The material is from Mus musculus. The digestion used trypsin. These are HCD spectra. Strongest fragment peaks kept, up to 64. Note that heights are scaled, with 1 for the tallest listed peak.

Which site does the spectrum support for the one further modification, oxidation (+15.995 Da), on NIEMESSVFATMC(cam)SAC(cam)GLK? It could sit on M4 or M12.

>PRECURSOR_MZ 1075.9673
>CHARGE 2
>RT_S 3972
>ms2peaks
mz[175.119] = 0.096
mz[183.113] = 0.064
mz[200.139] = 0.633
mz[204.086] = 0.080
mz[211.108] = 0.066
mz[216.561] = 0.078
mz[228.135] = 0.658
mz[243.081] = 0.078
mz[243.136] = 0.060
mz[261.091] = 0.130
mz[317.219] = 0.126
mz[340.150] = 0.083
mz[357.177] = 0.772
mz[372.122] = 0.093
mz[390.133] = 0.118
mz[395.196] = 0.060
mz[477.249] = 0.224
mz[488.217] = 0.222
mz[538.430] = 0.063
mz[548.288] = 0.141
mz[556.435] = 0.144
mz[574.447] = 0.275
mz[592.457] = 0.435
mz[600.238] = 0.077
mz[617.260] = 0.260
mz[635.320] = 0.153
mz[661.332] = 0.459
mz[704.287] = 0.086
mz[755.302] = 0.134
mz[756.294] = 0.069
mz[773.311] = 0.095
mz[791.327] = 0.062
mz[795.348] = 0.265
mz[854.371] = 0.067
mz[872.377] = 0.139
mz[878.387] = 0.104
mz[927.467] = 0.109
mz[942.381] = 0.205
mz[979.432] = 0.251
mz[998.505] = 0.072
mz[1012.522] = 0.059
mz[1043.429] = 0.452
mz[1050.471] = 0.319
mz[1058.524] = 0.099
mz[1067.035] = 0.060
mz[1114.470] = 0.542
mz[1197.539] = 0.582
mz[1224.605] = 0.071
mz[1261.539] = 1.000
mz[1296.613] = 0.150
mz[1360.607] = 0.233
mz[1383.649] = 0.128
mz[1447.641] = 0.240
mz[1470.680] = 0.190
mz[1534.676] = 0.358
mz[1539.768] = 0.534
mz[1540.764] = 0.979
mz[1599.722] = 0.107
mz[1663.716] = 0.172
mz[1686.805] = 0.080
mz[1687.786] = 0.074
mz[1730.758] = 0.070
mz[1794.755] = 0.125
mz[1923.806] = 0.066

Site: M12. Peptide: NIEMESSVFATM(ox)C(cam)SAC(cam)GLK. Evidence: y9 at 1043.429, y10 at 1114.470 and y11 at 1261.539. Fits M12. Does not fit M4.

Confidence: near certain, 99%
Fragment assignments:
y3 317.219
y4 477.249
y5 548.288
y6 635.320
y7 795.348
y8 942.381
y9 1043.429
y10 1114.470
y11 1261.539
y12 1360.607
y13 1447.641
y14 1534.676
y15 1663.716
y16 1794.755
y17 1923.806
b2 228.135
b3 357.177
b4 488.217
b5 617.260
b6 704.287
b7 791.327
y8-CH4SO 878.387
y9-CH4SO 979.432
y10-CH4SO 1050.471
y11-CH4SO 1197.539
y12-CH4SO 1296.613
y13-CH4SO 1383.649
y14-CH4SO 1470.680
y15-CH4SO 1599.722
y16-CH4SO 1730.758
b2-NH3 211.108
b3-NH3 340.150
b5-NH3 600.238
b7-H2O 773.311
b8-H2O 872.377
a2 200.139
internal EM-H2O 243.081
internal IE 243.136
internal EM 261.091
internal EME-H2O 372.122
internal EME 390.133